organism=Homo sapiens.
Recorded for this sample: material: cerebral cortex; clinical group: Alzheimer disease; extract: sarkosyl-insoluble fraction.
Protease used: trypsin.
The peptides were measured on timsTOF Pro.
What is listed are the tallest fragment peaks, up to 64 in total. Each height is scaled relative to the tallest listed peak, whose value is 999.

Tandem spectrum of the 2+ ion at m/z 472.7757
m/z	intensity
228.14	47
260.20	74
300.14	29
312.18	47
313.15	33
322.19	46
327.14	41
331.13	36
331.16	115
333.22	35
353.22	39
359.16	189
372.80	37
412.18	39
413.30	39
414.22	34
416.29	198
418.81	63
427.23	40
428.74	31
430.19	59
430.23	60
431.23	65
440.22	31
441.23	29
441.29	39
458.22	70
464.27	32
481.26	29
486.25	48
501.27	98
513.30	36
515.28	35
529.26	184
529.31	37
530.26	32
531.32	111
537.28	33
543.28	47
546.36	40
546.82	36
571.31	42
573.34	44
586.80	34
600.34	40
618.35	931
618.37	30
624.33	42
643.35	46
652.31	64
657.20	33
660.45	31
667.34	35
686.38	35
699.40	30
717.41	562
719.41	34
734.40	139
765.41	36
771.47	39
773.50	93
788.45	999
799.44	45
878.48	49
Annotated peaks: 260.20 = y2 +IK, 416.29 = y4 +GV, 531.32 = y5 +D, 618.35 = y6 +S, 717.41 = y7 +V, 788.45 = y8 +A, 228.14 = b3 +GVA, 529.26 = b6 +VSD, 513.30 = y5-H2O, 600.34 = y6-H2O, 699.40 = y7-H2O, 667.34 = b8-H2O, 501.27 = a6, 464.27 = precursor-NH3(2+), 359.16 = int VSDG
Ranking:
1. GVAVSDGVIK: 0.99
PTMs: none; Formula: C41H73N11O14; Precursor mass error: +3.2 ppm; Backbone bonds with an ion: 6 of 9; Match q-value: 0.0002; Residues the ladder does not order: G1-V2, G7-V8, I9-K10